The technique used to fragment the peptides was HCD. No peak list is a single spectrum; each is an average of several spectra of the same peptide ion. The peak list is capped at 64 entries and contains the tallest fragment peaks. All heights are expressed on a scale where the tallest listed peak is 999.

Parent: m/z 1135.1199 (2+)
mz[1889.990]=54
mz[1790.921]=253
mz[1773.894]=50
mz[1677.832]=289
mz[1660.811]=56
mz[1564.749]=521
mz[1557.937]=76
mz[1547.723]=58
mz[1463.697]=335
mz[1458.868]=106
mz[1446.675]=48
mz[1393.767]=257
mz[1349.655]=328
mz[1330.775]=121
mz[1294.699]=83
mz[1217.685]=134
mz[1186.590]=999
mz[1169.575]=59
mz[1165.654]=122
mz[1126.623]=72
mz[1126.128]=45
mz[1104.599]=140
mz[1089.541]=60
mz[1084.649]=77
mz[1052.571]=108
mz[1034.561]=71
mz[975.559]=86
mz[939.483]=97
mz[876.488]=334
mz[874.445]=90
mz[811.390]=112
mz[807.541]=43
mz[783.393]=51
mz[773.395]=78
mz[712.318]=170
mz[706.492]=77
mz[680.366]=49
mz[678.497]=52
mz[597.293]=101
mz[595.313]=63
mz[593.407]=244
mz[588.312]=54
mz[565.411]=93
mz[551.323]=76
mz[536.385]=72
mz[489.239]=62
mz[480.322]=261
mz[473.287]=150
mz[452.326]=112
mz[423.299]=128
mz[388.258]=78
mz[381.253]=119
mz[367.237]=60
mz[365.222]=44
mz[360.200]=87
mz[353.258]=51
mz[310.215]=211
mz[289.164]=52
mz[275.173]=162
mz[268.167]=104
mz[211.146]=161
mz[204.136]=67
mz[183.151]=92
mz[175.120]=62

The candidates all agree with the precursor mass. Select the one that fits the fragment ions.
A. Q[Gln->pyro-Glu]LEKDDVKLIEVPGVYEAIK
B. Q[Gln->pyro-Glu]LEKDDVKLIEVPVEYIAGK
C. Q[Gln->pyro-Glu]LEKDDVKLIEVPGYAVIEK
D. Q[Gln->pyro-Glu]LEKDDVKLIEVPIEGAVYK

B - Q[Gln->pyro-Glu]LEKDDVKLIEVPVEYIAGK.

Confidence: 0.99
Peak annotations:
- 204.136: y2
- 275.173: y3
- 388.258: y4
- 551.323: y5
- 680.366: y6
- 876.488: y8
- 975.559: y9
- 1104.599: y10
- 1217.685: y11
- 1330.775: y12
- 1458.868: y13
- 1557.937: y14
- 597.293: b5
- 712.318: b6
- 811.390: b7
- 939.483: b8
- 1052.571: b9
- 1165.654: b10
- 1294.699: b11
- 1393.767: b12
- 1034.561: b9-H2O
- 783.393: a7
- 1126.128: precursor-H2O++
- 1126.623: precursor-NH3++
- 489.239: PVEY internal